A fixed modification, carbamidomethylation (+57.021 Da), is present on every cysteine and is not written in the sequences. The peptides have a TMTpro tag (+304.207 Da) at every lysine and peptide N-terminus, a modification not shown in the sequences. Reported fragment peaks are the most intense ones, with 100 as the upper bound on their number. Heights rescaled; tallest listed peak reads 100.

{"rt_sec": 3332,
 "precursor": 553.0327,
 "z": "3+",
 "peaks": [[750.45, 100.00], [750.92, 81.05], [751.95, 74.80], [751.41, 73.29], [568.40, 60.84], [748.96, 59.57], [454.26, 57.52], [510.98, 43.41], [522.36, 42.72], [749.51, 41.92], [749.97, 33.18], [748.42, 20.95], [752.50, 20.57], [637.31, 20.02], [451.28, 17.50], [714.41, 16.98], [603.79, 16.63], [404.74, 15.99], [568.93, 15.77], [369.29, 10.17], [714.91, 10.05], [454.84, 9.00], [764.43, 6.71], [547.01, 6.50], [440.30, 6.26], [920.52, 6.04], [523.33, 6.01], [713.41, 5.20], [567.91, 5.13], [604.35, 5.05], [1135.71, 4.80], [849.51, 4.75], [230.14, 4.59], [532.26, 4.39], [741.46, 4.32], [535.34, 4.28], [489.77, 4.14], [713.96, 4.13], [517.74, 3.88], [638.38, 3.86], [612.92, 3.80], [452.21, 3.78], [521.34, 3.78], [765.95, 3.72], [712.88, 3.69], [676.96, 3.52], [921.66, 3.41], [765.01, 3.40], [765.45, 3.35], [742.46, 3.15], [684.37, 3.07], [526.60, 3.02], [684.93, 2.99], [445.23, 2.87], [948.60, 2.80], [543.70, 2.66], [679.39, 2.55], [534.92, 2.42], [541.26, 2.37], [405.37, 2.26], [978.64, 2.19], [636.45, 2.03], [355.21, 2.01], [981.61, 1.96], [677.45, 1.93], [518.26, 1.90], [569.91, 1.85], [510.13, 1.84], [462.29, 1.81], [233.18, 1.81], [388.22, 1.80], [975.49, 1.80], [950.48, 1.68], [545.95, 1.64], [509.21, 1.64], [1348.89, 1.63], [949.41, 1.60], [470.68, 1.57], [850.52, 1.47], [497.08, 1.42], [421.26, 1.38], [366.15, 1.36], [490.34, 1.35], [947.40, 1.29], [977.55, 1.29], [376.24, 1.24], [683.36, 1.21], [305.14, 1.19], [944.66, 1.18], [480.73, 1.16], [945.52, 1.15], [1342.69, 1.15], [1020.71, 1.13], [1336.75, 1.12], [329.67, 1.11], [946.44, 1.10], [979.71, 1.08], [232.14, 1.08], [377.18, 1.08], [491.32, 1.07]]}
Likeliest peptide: KAVIDAK (confidence 99%)
Modified residues: only the fixed ones
Elemental formula: C57[13C]21H136N12[15N]6O19
Share of listed intensity explained: 40%
Bond coverage: 6 of 6
Precursor neutral mass: 1656.076 Da
Explained peaks: 369.29 -> b1++ | 404.74 -> b2++ | 451.28 -> y1+ | 452.21 -> y1+ isotope | 454.26 -> b3++ | 510.98 -> b4++ | 522.36 -> y2+ | 523.33 -> y2+ isotope | 568.40 -> b5++ | 603.79 -> b6++ | 637.31 -> y3+ | 638.38 -> y3+ isotope | 750.45 -> y4+ | 849.51 -> y5+ | 850.52 -> y5+ isotope | 920.52 -> y6+ | 921.66 -> y6+ isotope | 1020.71 -> b4+ | 1135.71 -> b5+

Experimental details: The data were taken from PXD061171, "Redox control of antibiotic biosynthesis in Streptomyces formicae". Species: Streptomyces formicae. The sample: material: whole-cell biomass; medium: SFM agar; time: 5 days growth. Digestion protease: trypsin. Tandem mass spectra were obtained on Orbitrap Eclipse by means of CID fragmentation. MS2 resolution: low (0.5 m/z tolerance).